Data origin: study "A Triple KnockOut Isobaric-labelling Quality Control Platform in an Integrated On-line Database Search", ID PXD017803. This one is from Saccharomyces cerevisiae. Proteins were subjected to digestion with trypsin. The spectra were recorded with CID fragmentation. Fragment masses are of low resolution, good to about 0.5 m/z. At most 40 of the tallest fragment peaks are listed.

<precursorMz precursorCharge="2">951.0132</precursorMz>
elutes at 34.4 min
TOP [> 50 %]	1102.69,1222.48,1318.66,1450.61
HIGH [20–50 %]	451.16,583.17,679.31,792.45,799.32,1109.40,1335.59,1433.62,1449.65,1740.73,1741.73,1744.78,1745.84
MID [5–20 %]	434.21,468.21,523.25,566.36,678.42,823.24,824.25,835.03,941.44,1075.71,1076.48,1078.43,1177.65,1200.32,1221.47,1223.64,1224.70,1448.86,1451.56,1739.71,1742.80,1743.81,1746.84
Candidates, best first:
* [+304.2054]-YDTDFYILDK[+304.2054] 99%
Modifications: an iTRAQ 8-plex tag on the N-terminus and an iTRAQ 8-plex tag on K10
Molecular formula: C75[13C]14H133N17[15N]2O26
Calculated mass: 1900.0080 Da
Intensity explained: 62%
Bonds covered: 7 of 9
Species: Saccharomyces cerevisiae
Peaks accounted for: {"b9": 1450.61, "b7": 1222.48, "y6": 1102.69, "y8": 1318.66, "b4": 799.32, "y1": 451.16, "b2": 583.17, "y3": 679.31, "b8": 1335.59, "y9": 1433.62, "b6": 1109.40, "y4": 792.45, "y2": 566.36, "b1": 468.21, "b9 13C": 1451.56, "b7 13C": 1223.64, "y1-NH3": 434.21}